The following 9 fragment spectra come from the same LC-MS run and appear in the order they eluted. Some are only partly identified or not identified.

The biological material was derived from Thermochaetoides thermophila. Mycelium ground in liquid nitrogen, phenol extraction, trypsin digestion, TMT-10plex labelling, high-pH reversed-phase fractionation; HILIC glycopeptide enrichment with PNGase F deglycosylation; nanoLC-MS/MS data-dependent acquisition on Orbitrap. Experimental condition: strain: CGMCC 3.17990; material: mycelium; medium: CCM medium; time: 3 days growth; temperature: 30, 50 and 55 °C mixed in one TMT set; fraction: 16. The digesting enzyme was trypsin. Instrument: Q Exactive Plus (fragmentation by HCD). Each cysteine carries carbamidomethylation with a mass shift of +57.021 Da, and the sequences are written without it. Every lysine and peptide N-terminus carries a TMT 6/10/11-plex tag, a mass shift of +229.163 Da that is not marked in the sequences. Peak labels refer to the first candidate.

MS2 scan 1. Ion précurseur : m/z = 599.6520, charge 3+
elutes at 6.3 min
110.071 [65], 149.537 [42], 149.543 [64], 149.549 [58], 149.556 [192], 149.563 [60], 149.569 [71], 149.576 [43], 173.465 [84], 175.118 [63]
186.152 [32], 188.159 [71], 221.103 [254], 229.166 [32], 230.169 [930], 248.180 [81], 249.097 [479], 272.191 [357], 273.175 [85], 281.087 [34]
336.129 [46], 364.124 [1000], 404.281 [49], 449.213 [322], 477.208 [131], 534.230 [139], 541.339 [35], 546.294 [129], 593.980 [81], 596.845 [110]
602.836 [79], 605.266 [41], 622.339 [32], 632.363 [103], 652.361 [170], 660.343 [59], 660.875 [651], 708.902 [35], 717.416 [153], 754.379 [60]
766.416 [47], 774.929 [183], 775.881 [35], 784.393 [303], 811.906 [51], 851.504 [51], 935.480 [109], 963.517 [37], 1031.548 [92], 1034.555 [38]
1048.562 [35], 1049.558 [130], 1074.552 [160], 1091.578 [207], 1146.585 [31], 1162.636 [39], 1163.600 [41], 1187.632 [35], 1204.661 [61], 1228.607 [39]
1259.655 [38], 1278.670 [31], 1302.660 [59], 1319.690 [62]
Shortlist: no confident match

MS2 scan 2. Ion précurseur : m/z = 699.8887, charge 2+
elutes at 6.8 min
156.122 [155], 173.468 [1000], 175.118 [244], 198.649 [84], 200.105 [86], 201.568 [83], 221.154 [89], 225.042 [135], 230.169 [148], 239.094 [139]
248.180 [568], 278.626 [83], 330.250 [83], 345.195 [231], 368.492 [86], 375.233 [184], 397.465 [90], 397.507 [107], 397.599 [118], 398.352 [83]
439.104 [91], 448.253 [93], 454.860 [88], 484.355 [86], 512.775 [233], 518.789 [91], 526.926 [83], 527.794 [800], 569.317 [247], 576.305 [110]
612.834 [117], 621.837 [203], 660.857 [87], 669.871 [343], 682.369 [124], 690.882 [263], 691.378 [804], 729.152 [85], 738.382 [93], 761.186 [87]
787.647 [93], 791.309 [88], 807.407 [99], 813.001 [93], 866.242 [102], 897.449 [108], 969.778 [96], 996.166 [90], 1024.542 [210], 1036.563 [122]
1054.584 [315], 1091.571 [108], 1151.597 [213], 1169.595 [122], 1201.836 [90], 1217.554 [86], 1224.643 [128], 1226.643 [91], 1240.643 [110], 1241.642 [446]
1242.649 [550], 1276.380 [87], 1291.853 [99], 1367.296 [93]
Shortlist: no confident match

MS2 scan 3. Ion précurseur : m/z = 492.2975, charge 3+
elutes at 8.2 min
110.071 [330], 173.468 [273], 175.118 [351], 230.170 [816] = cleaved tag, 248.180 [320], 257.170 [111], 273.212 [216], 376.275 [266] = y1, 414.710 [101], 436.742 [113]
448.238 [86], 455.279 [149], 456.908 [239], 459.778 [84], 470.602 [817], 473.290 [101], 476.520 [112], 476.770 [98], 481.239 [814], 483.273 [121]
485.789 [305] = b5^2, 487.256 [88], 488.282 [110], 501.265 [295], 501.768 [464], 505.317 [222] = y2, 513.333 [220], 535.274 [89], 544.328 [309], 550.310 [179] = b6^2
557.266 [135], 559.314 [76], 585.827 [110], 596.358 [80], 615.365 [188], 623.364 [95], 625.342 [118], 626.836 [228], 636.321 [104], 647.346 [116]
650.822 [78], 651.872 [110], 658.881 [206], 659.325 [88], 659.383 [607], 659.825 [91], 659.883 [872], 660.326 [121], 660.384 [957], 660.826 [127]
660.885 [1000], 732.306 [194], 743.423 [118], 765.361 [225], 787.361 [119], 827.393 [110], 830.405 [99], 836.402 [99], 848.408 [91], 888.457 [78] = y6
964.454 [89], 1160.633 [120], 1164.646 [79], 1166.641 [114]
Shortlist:
1) KGPNDEK: 30%

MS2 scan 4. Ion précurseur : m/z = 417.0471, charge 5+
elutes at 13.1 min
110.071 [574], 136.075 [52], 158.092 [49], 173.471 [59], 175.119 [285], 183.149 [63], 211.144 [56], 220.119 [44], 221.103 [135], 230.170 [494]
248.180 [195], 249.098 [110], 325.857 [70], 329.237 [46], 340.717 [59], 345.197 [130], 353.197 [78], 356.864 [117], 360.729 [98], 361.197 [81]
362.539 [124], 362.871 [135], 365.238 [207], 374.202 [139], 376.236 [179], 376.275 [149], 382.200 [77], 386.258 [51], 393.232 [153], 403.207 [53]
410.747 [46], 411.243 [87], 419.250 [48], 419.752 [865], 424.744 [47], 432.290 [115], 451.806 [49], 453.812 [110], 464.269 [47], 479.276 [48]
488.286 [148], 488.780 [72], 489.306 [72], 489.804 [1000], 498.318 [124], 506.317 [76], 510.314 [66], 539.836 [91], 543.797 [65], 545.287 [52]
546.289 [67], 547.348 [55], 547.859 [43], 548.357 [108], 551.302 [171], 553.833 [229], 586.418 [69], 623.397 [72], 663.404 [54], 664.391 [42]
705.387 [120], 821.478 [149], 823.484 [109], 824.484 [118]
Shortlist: none found

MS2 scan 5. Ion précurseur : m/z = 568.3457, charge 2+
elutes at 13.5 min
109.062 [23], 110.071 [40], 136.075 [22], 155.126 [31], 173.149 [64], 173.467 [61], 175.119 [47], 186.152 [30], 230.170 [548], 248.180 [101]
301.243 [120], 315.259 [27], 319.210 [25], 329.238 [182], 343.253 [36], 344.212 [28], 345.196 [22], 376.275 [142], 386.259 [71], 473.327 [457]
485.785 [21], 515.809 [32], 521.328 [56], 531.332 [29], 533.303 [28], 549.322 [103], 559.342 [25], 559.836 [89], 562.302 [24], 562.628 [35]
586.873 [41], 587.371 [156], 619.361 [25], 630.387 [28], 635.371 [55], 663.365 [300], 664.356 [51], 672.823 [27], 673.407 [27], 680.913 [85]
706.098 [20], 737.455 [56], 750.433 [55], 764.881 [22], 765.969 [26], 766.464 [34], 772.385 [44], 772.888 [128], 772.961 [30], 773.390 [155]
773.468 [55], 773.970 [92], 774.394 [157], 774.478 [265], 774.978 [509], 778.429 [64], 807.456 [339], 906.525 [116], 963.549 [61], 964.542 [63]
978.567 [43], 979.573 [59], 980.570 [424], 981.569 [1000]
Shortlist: unknown

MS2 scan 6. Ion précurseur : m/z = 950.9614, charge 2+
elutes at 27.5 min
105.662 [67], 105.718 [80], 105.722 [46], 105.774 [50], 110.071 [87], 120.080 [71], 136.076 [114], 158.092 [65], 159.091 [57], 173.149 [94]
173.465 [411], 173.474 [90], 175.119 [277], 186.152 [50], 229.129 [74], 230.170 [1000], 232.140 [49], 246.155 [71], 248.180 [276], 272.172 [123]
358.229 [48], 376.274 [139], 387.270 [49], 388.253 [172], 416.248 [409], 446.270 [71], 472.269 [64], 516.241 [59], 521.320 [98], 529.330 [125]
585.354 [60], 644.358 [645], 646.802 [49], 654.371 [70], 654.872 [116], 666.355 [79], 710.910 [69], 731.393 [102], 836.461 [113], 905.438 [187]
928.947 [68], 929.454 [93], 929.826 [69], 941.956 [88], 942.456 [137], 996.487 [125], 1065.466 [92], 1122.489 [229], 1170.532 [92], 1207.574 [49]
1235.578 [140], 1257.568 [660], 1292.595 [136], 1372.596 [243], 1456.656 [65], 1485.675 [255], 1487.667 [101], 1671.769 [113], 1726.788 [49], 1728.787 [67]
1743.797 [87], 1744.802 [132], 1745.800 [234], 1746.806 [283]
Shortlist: no confident match

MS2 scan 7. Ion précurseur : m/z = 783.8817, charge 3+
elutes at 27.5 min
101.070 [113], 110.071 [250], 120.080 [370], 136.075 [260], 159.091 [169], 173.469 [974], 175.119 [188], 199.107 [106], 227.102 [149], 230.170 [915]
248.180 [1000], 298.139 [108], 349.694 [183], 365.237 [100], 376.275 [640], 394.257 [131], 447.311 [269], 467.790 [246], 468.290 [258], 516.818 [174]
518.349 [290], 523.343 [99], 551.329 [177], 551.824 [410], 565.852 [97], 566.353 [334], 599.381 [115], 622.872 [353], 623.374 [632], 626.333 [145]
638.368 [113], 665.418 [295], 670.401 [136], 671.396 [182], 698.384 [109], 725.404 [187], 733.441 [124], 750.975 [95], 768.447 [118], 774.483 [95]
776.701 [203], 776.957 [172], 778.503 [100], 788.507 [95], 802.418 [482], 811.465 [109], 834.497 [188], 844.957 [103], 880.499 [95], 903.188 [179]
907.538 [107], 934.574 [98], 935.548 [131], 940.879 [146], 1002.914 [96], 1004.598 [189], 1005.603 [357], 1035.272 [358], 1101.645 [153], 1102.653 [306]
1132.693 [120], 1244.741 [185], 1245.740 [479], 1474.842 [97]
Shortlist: no reliable match
Some peaks fit a peptide that may have been co-isolated: AKEFPVNPPELFAAK, 3+, precursor 782.46. Ions: y1 376.275, y2 447.311, y3 518.349, y4 665.418, y5 778.503, b4 934.574, y7 1004.598, y8 1101.645, b7 1244.741

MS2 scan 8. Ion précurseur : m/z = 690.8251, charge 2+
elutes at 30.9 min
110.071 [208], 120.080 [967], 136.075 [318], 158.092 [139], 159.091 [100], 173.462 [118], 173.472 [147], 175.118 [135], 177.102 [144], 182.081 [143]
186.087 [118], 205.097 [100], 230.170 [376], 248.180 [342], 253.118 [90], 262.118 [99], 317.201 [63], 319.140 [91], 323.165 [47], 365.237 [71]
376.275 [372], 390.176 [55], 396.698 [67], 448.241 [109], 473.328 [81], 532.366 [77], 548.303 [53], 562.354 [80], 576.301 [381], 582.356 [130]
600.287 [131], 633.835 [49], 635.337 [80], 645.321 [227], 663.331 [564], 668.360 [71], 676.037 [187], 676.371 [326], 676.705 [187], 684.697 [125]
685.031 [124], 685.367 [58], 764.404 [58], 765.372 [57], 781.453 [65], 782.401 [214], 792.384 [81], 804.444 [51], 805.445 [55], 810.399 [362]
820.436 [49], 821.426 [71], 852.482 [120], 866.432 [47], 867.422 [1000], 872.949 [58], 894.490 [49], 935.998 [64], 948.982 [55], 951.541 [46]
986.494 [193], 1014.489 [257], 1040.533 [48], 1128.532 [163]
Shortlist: unassigned

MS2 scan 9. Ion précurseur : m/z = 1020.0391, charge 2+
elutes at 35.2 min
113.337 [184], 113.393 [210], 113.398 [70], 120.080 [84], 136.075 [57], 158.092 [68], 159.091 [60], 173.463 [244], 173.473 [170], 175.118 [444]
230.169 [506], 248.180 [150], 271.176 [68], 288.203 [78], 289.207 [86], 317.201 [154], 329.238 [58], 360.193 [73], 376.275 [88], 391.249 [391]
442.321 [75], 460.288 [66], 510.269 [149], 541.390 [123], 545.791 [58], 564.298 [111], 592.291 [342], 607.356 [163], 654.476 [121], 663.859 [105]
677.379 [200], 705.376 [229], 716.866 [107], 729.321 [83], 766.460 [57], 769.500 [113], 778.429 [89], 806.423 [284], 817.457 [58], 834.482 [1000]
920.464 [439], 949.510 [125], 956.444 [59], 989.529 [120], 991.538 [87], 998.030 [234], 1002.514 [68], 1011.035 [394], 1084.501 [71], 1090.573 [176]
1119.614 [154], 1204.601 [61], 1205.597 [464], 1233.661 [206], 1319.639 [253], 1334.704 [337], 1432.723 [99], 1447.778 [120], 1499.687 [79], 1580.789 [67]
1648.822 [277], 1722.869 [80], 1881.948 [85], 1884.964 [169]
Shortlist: unknown